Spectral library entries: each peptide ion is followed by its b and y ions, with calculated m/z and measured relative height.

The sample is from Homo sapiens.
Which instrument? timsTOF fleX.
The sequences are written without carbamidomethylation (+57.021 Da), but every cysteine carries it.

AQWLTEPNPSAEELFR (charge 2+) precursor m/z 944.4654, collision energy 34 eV
386.182 100 b3
499.266 48 b4
564.314 12 y4
600.314 77 b5
729.357 64 b6
764.394 57 y6
851.426 57 y7
940.452 62 b8
948.479 44 y8
1124.537 27 b10
1159.574 56 y10
1288.617 25 y11
1389.664 48 y12
1502.749 36 y13

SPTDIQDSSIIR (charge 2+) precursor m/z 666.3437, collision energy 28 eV
288.203 97 y2
401.167 62 b4
514.251 79 b5
690.378 49 y6
818.437 100 y7
1046.548 24 y9

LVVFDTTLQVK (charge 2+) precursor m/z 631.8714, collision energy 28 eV
312.228 55 b3
574.324 96 b5
588.372 55 y5
689.419 100 y6
804.446 43 y7
951.515 46 y8
1050.583 12 y9

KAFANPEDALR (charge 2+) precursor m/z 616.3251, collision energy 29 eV
359.240 90 y3
418.245 40 b4
532.288 49 b5
700.362 68 y6
814.405 40 y7
873.410 22 b8
885.442 82 y8
1032.511 100 y9
1057.531 22 b10
1103.548 23 y10

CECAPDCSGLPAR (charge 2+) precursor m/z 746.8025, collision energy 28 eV
343.209 57 y3
450.111 100 b3
521.148 68 b4
972.457 61 y9
1043.494 33 y10
1150.396 57 b10
1203.525 75 y11

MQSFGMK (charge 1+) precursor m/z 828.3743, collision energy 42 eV
260.106 48 b2
335.175 77 y3
347.138 69 b3
482.243 53 y4
551.228 58 b5
569.275 60 y5
682.269 54 b6
697.334 100 y6

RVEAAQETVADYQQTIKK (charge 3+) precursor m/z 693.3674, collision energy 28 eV
456.257 39 b4
512.277 83 y8^2
528.278 52 b10^2
597.330 63 y10^2
617.398 47 y5
647.854 58 y11^2
655.352 21 b6
731.352 76 b13^2
745.457 38 y6
784.395 32 b7
845.905 100 b15^2
885.442 61 b8
908.520 27 y7
984.511 30 b9
1055.548 18 b10
1094.584 17 y9
1170.575 6 b11
1193.652 38 y10

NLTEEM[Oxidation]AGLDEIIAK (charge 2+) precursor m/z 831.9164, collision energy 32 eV
329.182 65 b3
331.234 43 y3
444.318 66 y4
458.225 45 b4
688.388 82 y6
734.303 55 b6
801.472 73 y7
805.340 63 b7
858.493 80 y8
862.361 59 b8
929.530 52 y9
1076.566 100 y10
1090.472 49 b10
1205.608 36 y11
1332.599 34 b12
1334.651 57 y12
1445.683 24 b13
1516.720 33 b14

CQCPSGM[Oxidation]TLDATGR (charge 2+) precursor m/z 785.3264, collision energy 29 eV
449.127 100 b3
519.252 23 y5
837.269 29 b7
937.441 53 y9
1024.473 15 y10
1121.526 46 y11
1166.427 28 b10
1281.556 19 y12

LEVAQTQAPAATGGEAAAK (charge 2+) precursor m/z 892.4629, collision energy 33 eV
541.298 23 b5
546.288 21 y6
642.346 21 b6
704.357 47 y8
770.404 70 b7
775.394 48 y9
841.441 47 b8
938.494 30 b9
943.484 37 y11
1014.521 42 y12
1142.580 100 y13
1442.723 27 y16

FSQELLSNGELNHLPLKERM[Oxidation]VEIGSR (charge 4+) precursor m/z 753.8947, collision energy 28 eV
546.777 61 y9^2
610.824 54 y10^2
667.366 81 y11^2
791.897 48 b14^2
840.423 100 b15^2
896.965 53 b16^2
897.986 62 y15^2
954.528 36 y16^2
1220.642 27 y10
1333.726 31 y11

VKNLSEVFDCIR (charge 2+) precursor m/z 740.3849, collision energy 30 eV
288.203 95 y2
342.214 72 b3
448.234 60 y3
455.298 59 b4
542.330 60 b5
563.261 48 y4
671.372 100 b6
710.329 84 y5
770.441 80 b7
809.397 68 y6
917.509 26 b8
938.440 67 y7
1025.472 61 y8
1032.536 58 b9
1138.556 12 y9
1252.599 31 y10